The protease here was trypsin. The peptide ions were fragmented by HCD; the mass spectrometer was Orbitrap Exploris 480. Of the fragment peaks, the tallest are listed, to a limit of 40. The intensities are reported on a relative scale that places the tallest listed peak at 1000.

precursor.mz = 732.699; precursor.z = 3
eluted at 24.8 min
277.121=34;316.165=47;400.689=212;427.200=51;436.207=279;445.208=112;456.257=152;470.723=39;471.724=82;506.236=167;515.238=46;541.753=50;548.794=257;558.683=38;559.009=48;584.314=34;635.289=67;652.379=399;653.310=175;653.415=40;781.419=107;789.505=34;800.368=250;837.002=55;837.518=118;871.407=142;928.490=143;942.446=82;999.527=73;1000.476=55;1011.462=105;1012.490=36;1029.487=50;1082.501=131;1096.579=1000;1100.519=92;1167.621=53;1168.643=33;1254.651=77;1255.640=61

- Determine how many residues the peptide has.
  The peptide is 23 residues long.

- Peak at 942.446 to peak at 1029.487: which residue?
  gap=87.041; residue=serine (S); residue mass=87.032

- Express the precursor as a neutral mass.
  Result 2195.075 Da; calc: (m/z − 1.00728) × 3.

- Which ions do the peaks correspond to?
  m/z 277.121: FE internal
m/z 316.165: PAF internal
m/z 400.689: b9++
m/z 427.200: b10-H2O++
m/z 436.207: b10++
m/z 445.208: PAFE internal
m/z 456.257: y4
m/z 471.724: b11++
m/z 506.236: b12-H2O++
m/z 515.238: b12++
m/z 541.753: b13-H2O++
m/z 548.794: y10++
m/z 584.314: y11++
m/z 635.289: b8-H2O
m/z 652.379: y6
m/z 781.419: y7
m/z 800.368: b9
m/z 871.407: b10
m/z 928.490: y8
m/z 942.446: b11
m/z 999.527: y9
m/z 1011.462: b12-H2O
m/z 1029.487: b12
m/z 1082.501: b13-H2O
m/z 1096.579: y10
m/z 1100.519: b13
m/z 1167.621: y11
m/z 1254.651: y12

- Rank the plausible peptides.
  AHGAASSAFAASAPAFEPVPSPR [99%]